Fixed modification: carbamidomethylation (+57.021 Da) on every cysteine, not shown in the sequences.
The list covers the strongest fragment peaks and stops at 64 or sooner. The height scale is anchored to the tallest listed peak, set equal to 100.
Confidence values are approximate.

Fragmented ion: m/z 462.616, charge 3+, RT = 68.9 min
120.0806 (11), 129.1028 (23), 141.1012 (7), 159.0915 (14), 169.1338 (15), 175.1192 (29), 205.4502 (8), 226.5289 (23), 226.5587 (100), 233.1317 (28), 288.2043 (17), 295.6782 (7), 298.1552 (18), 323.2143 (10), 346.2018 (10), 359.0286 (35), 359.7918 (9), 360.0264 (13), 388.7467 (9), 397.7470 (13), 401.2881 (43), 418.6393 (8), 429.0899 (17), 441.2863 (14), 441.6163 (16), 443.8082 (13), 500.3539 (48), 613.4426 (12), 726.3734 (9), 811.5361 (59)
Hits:
  M[Oxidation]IWKPTLVLLR 0.99
Calculated mass: 1384.8265 Da
Intensity explained: 44%
Bonds covered: 6 of 10
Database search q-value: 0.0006
Neutral mass: 1384.826 Da
Order not shown by the fragments: M1-K4, P5-T6
Annotated peaks: 811.5361 y(7), 500.3539 y(4), 401.2881 y(3), 175.1192 y(1), 233.1317 a(2), 288.2043 y(2), 441.6163 p-CH4SO^3 13C, 159.0915 imm. W, 441.2863 p-CH4SO^3, 613.4426 y(5)

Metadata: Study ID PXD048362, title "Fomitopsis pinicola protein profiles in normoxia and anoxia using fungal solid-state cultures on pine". The sample was obtained from Fomitopsis pinicola. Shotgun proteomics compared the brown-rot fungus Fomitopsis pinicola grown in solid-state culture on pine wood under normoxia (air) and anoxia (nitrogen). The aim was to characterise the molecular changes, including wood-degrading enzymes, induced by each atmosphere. Digested with trypsin. Analysis was carried out on Orbitrap Exploris 480.